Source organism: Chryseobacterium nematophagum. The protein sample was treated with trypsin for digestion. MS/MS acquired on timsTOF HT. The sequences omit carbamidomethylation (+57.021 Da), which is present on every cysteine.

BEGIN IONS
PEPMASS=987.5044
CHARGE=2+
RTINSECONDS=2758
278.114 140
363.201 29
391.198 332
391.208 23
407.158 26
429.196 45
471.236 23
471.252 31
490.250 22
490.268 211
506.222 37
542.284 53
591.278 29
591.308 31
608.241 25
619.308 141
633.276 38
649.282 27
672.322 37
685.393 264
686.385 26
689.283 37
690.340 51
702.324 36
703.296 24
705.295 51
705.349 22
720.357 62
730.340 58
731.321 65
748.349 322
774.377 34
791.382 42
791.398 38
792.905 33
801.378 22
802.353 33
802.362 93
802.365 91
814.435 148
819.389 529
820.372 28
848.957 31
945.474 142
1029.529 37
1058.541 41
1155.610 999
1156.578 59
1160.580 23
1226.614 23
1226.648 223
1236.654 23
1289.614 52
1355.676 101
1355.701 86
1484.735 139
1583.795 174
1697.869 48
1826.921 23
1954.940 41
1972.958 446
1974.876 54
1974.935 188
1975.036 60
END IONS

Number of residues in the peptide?
Length: 17 residues.

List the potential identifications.
NYIVQ(deam)EAPIMEPELQAK
Reliability: 0.99
Close rivals: none in contention

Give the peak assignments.
  685.393 y6
  814.435 y7
  945.474 y8
  1058.541 y9
  1155.610 y10
  1226.648 y11
  1355.676 y12
  1484.735 y13
  1583.795 y14
  848.957 y15(2+)
  278.114 b2
  391.198 b3
  490.268 b4
  619.308 b5
  748.349 b6
  819.389 b7
  1029.529 b9
  1160.580 b10
  1289.614 b11
  730.340 b6-H2O
  731.321 b6-NH3
  801.378 b7-H2O
  802.362 b7-NH3
  363.201 a3
  720.357 a6
  791.398 a7
  429.196 internal VQ(deam)EA

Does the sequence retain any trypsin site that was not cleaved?
No missed cleavages.

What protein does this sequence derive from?
T9SS C-terminal target domain-containing protein (D1631_16415, A0A3M7TIM7), residues 87 to 103; it is shared, with other genes numbering 1.